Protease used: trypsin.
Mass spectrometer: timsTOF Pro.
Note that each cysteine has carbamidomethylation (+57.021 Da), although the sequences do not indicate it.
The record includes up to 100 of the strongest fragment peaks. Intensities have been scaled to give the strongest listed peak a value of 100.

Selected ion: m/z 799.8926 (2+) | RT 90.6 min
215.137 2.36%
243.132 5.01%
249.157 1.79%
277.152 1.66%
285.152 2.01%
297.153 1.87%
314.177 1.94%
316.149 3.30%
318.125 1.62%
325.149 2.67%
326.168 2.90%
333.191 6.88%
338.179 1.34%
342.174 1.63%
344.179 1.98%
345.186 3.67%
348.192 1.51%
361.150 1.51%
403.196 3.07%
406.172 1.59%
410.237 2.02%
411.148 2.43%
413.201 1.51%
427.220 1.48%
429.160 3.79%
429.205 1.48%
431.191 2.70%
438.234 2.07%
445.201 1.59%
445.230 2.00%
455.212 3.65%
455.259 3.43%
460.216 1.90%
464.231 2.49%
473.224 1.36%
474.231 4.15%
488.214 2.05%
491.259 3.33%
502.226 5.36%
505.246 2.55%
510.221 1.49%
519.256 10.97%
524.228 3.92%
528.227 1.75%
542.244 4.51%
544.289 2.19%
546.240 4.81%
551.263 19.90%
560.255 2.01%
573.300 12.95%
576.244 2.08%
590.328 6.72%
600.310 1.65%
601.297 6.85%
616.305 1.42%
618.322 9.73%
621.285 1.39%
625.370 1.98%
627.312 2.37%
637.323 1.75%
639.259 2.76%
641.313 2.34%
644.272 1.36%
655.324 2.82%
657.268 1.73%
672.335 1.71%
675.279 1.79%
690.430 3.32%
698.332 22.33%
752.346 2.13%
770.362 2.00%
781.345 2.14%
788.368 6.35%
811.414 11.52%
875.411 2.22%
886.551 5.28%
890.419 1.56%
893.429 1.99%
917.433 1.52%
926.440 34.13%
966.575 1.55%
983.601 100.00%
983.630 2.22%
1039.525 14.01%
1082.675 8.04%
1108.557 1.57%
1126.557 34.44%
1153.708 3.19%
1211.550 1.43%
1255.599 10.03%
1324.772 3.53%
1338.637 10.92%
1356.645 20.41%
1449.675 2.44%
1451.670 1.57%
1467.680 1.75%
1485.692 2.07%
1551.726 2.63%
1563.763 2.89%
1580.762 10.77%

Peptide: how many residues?
Length: 13 residues.

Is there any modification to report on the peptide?
No, there is none to report.

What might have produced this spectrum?
LETESLDLFSMWK 99%

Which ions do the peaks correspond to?
y9 1126.557
y7 926.440
y5 698.332
y11 1356.645
y4 551.263
y8 1039.525
y6 811.414
y11-H2O 1338.637
y10 1255.599
y2 333.191
b7 788.368
b2 243.132
b5-H2O 542.244
b4-H2O 455.212
int. SLD 316.149
b3-H2O 326.168
b6-H2O 655.324
y3 464.231
a2 215.137
y12 1485.692
b5 560.255
a4 445.230
b3 344.179
y12-H2O 1467.680
int. MW 318.125
int. LFS 348.192
b4 473.224